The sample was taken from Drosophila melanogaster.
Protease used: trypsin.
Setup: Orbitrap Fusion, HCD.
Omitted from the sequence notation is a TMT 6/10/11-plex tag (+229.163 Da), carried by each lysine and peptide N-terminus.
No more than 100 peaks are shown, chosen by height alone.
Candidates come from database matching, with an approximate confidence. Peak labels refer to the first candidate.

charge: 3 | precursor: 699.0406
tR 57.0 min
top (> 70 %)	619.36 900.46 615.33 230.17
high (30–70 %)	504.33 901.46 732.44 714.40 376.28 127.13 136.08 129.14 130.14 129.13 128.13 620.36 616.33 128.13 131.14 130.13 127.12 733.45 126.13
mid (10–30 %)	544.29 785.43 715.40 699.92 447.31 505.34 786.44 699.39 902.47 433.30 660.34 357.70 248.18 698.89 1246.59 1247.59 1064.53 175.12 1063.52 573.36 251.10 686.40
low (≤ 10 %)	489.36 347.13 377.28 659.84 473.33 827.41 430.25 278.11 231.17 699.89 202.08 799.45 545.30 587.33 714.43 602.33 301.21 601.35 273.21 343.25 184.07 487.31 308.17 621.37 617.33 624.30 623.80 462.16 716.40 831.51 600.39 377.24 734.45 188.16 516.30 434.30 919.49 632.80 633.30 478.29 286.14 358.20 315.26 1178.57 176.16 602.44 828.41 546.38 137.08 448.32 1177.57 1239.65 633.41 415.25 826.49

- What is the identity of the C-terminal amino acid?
  That is lysine (K).

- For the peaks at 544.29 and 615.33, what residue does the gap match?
  Taking the difference yields 71.04, in agreement with alanine (A), residue mass 71.04.

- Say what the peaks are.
  619.36 -> y4, 900.46 -> b8, 615.33 -> b5, 230.17 -> tag ion, 504.33 -> y3, 901.46 -> b8 M+1, 732.44 -> y5, 714.40 -> b6, 376.28 -> y1, 127.13 -> tag reporter, 136.08 -> immonium Y, 129.14 -> tag reporter, 130.14 -> tag reporter, 129.13 -> tag reporter, 128.13 -> tag reporter, 620.36 -> y4 M+1, 616.33 -> b5 M+1, 128.13 -> tag reporter, 131.14 -> tag reporter, 130.13 -> tag reporter, 127.12 -> tag reporter, 733.45 -> y5 M+1, 126.13 -> tag reporter, 544.29 -> b4, 785.43 -> b7, 715.40 -> b6 M+1, 447.31 -> y2, 505.34 -> y3 M+1, 786.44 -> b7 M+1, 902.47 -> b8 M+2, 1246.59 -> b11-H2O, 1247.59 -> b11-H2O M+1, 1064.53 -> b9 M+1, 1063.52 -> b9, 686.40 -> a6, 377.28 -> y1 M+1, 278.11 -> internal YN, 231.17 -> tag ion M+1, 202.08 -> internal NS, 545.30 -> b4 M+1, 587.33 -> a5, 714.43 -> y5-H2O, 602.33 -> y4-NH3, 301.21 -> b1, 601.35 -> y4-H2O, 273.21 -> a1, 184.07 -> internal NS-H2O, 487.31 -> y3-NH3, 621.37 -> y4 M+2, 617.33 -> b5 M+2, 716.40 -> b6 M+2, 831.51 -> y6, 734.45 -> y5 M+2, 516.30 -> a4, 286.14 -> internal VAD, 1178.57 -> b10 M+1, 137.08 -> immonium Y M+1, 448.32 -> y2 M+1, 1177.57 -> b10, 415.25 -> b3

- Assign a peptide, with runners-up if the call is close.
  AGGEAVADYNSVIDGAK, probability 99%

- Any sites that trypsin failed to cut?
  Count: 0.

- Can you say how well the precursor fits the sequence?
  The theoretical m/z is 699.0406, which gives an error of 0.0 ppm.

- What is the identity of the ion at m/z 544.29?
  For m/z 544.29, the assignment is b4: the first 4 residues (AGGE), charge 1+.

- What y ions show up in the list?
  y1, y2, y3, y4, y5 and y6.